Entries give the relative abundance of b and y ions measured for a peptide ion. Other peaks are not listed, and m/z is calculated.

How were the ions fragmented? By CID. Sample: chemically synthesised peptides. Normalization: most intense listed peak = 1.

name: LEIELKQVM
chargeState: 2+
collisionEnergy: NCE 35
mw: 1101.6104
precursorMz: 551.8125
mz: [989.534,953.567,860.491,854.498,747.407,726.440,618.364,598.345,505.280,495.270,485.261,477.287,430.749,427.753,377.185,356.218,253.144,249.127,243.134]
I: [0.02,1.00,0.78,0.54,0.38,0.16,0.32,0.27,0.35,0.03,0.25,0.46,0.16,0.21,0.05,0.24,0.02,0.16,0.56]
label: ["y8","b8","y7","b7","y6","b6","y5","b5","y4","y8²⁺","b4","b8²⁺","y7²⁺","b7²⁺","y3","b3","y4²⁺","y2","b2"]

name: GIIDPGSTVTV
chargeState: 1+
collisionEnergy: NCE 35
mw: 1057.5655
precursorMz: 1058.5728
mz: [941.494,888.467,840.446,775.383,741.378,660.356,640.330,553.298]
I: [0.41,0.04,1.00,0.21,0.21,0.70,0.09,0.03]
label: ["b10","y9","b9","y8","b8","y7","b7","b6"]

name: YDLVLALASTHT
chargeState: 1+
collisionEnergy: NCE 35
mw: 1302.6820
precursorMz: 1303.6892
mz: [1184.631,1140.626,1047.572,1025.599,946.524,912.515,859.492,813.446,788.455,700.362,675.371,629.325,604.334,516.241,491.250,445.204,392.182]
I: [1.00,0.12,0.06,0.72,0.15,0.12,0.94,0.24,0.38,0.29,0.29,0.31,0.04,0.25,0.04,0.15,0.03]
label: ["b11","y11","b10","y10","b9","y9","b8","y8","b7","y7","b6","y6","b5","y5","b4","y4","b3"]